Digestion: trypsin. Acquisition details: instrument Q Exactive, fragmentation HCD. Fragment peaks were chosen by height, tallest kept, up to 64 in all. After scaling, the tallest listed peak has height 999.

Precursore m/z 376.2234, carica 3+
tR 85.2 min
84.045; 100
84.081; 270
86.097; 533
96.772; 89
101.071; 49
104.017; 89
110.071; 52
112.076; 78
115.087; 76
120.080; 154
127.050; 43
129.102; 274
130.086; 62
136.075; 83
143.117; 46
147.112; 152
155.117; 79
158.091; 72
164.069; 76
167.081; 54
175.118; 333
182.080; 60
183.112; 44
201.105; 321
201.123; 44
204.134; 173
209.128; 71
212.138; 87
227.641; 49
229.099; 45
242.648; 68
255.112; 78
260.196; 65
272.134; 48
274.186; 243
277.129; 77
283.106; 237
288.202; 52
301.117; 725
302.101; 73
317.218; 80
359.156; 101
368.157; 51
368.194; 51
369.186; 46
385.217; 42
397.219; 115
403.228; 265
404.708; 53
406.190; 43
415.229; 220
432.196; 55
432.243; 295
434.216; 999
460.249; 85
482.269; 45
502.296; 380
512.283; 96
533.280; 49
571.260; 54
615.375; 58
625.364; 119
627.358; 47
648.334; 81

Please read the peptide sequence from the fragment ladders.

The 3+ precursor ion, m/z 376.2234, has neutral mass 1125.648 Da.

Starting from water plus a proton (19.018), the y series reads from the C-terminus:
y1 175.118: +156.100 = R
y2 274.186: +99.068 = V
y3 403.228: +129.042 = E
y4 502.296: +99.068 = V
y5 615.375: +113.079 = L/I
MH+ minus the last y ion: 511.28 = an open gap

b ladder as read from the N-terminus, with a proton (1.007) as the base:
b ion 415.229: +414.222 = an open gap
b ion 512.283: +97.054 = P
b ion 625.364: +113.081 = L/I

Combined: <gap 414.222>PLVEVR. These steps give only the mass of each gap. Each L may be isoleucine.

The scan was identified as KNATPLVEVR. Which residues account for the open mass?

414.222 Da is KNAT, whose residues add up to 414.223.
Whole peptide: calculated 1125.651 Da, measured 1125.648.

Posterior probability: 99%
Assigned peaks: 175.118 y1; 274.186 y2; 403.228 y3; 502.296 y4; 615.375 y5; 415.229 b4; 512.283 b5; 625.364 b6; 158.091 y1-NH3; 385.217 y3-H2O; 242.648 y4-H2O++; 397.219 b4-H2O; 84.045 E-H2O immonium; 84.081 K-NH3 immonium; 86.097 L/I immonium